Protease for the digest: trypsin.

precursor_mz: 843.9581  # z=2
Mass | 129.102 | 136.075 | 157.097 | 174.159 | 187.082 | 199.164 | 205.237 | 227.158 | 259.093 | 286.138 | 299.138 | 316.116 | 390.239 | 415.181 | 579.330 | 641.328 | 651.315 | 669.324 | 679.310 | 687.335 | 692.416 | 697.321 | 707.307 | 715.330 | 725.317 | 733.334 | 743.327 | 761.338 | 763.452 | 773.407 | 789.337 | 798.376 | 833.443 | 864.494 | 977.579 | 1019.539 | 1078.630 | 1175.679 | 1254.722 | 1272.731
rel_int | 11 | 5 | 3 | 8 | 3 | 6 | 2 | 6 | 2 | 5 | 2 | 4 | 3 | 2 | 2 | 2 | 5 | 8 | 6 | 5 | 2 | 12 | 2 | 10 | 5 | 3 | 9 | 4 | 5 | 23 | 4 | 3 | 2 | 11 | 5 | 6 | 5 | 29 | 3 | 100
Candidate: VGEEPPTLTALQYLR [99%]
Modifications: none
Theoretical neutral mass: 1685.8988 Da
Precursor error: +1.7 ppm
Intensity explained: 58%
Precursor neutral mass: 1685.902 Da
Order taken from the database: V1-G2, Q12-R15
Annotation:
mz,ion
1272.73,y(11)
1175.68,y(10)
864.49,y(7)
129.10,a(2)
977.58,y(8)
1078.63,y(9)
136.08,imm. Y
286.14,b(3)
763.45,y(6)
316.12,int GEE
1254.72,y(11)-H2O
157.10,b(2)
579.33,y(4)
692.42,y(5)
415.18,b(4)
259.09,int EE